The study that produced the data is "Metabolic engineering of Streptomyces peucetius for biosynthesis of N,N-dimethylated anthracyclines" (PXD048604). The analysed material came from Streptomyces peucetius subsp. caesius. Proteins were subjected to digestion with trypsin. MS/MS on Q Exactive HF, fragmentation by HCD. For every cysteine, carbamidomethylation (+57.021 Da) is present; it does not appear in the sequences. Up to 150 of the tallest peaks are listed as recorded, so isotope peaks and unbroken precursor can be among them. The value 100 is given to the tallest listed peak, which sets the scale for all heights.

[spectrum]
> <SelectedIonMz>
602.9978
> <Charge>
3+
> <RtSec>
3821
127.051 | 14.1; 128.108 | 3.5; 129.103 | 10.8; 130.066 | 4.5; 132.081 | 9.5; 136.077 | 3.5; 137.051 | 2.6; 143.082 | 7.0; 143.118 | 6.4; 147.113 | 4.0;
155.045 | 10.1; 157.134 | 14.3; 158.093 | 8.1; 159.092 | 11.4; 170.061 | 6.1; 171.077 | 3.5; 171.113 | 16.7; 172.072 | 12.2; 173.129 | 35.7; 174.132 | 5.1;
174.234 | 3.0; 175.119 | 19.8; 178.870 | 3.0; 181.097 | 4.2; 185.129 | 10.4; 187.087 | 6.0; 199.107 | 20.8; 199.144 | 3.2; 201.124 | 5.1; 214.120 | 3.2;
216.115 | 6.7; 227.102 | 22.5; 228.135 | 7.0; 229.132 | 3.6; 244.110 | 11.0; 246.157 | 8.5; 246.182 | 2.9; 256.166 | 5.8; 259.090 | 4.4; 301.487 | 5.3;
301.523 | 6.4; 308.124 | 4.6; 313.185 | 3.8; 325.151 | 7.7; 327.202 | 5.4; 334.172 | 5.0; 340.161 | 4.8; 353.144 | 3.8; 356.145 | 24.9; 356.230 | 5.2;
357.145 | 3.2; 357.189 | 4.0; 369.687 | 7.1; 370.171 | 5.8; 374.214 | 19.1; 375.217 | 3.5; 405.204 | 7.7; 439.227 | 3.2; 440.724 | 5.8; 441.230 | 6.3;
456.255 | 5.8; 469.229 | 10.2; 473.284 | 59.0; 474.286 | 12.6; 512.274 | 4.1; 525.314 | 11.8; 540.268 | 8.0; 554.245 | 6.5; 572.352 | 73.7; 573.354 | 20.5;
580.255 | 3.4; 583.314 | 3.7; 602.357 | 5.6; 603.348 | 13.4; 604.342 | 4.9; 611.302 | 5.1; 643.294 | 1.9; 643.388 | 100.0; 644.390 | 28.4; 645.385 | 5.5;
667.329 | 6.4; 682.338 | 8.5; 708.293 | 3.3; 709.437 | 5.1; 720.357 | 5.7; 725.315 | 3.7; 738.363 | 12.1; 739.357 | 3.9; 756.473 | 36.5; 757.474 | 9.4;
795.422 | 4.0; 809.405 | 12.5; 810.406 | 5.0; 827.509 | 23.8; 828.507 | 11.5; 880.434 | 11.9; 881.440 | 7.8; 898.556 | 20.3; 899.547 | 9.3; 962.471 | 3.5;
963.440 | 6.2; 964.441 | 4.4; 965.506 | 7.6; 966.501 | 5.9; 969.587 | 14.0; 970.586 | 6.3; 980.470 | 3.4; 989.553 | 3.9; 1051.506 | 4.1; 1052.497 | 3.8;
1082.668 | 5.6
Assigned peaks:
143.08 AA internal
143.12 AV-CO internal
155.05 b2-NH3
157.13 LA-CO internal
158.09 y1-NH3
171.11 AV internal
172.07 b2
175.12 y1
181.10 PT-H2O internal
185.13 LA internal
199.11 PT internal
199.14 VV internal
214.12 AAA internal
227.10 PE internal
228.14 VQ internal
229.13 y2-NH3
246.16 y2
256.17 LAA internal
327.20 VVQ internal
353.14 b4-NH3
356.15 PEE internal
357.15 PEE internal iso1
357.19 y3-NH3
370.17 b4
374.21 y3
375.22 y3 iso1
456.26 y4-NH3
469.23 PEEL internal
473.28 y4
474.29 y4 iso1
540.27 PEELA internal
554.25 PTPEE internal
572.35 y5
573.35 y5 iso1
611.30 PEELAA internal
643.39 y6
644.39 y6 iso1
667.33 PTPEEL internal
725.32 b7
756.47 y7
757.47 y7 iso1
827.51 y8
828.51 y8 iso1
898.56 y9
963.44 b10-NH3
964.44 b10-NH3 iso1
969.59 y10
970.59 y10 iso1
980.47 b10
1051.51 b11
1082.67 y11
Sequence: GNPTPEELAAALAVVQAR (confident, 99%)
Theoretical neutral mass: 1805.9636 Da
Mass error: +4.4 ppm
Organism: Streptomyces peucetius
Measured neutral mass: 1805.972 Da
Order not fixed by the main ion series: G1-N2, P3-T4, P5-E7